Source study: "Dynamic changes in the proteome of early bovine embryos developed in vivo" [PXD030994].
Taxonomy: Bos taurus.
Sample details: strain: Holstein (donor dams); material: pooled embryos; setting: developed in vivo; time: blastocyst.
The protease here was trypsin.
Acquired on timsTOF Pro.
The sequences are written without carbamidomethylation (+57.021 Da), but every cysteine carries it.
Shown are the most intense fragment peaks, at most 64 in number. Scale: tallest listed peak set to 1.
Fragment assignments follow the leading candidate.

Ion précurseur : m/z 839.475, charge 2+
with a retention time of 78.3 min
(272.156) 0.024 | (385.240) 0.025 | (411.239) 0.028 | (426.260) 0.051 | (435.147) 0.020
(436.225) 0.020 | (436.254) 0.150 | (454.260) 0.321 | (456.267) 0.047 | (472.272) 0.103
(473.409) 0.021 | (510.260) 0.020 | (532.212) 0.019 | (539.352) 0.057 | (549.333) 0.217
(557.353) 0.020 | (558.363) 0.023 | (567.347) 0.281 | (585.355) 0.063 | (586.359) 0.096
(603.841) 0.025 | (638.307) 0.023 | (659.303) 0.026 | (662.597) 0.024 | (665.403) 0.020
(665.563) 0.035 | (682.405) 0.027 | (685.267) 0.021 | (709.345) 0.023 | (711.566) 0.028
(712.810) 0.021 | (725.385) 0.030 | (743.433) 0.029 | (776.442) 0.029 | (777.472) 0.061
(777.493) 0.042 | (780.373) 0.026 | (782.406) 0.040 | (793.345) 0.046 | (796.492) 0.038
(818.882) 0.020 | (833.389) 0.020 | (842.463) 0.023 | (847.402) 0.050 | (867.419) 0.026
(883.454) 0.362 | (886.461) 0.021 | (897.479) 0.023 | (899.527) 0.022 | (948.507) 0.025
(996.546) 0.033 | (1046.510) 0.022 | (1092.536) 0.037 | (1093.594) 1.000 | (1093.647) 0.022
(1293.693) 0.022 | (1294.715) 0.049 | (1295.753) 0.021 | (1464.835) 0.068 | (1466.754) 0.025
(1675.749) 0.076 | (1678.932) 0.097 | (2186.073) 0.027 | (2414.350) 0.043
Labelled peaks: [(272.156, "b3"), (385.240, "b4"), (454.260, "b5-18"), (472.272, "b5"), (567.347, "b6-18"), (585.355, "b6"), (603.841, "y11^2"), (682.405, "b7"), (777.472, "b8-18"), (883.454, "y8"), (996.546, "y9"), (1093.594, "y10"), (1293.693, "y12")]
Potential peptides: {"LGTLSIPLPPAQSLDR": "90%"}
Modified residues: none; Molecular formula: C75H128N20O23; Share of listed intensity explained: 54%; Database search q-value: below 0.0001; Taxon: Bos taurus; Neutral mass: 1676.935 Da; Order not shown by the fragments: L1-T3, P9-R16